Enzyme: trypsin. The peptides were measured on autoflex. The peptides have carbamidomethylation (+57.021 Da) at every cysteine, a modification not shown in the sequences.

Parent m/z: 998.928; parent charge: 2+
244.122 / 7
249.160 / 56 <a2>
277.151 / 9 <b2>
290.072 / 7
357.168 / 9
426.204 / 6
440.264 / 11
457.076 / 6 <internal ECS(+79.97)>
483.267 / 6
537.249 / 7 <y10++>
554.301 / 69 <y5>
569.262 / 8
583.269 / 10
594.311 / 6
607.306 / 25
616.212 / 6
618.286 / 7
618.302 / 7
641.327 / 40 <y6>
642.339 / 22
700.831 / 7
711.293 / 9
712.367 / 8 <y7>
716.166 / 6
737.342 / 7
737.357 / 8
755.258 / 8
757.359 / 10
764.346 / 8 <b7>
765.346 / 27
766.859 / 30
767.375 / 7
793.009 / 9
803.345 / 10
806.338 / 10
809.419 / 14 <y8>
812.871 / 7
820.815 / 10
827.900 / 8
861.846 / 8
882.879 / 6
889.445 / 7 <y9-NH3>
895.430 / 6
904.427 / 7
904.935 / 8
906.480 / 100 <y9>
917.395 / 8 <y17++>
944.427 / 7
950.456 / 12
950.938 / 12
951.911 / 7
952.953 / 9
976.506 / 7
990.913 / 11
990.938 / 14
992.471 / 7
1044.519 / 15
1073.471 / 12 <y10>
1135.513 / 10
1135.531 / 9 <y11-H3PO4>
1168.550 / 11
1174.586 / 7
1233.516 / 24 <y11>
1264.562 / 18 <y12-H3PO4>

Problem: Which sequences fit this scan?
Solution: YISDGVECS(+79.97)PPASPARPN
Confidence in the match: 0.99

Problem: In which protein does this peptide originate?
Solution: MARVEL domain-containing protein 2 (MARVELD2, Q8N4S9), residues 108 to 125.

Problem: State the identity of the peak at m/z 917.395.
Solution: It is y17++ at m/z 917.395: the last 17 residues (ISDGVECSPPASPARPN), charge 2+.

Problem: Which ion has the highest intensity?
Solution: Identity of m/z 906.480: y9 - the last 9 residues (PPASPARPN), charge 1+.

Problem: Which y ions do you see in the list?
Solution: y5, y6, y7, y8, y9, y10, y11 and y17.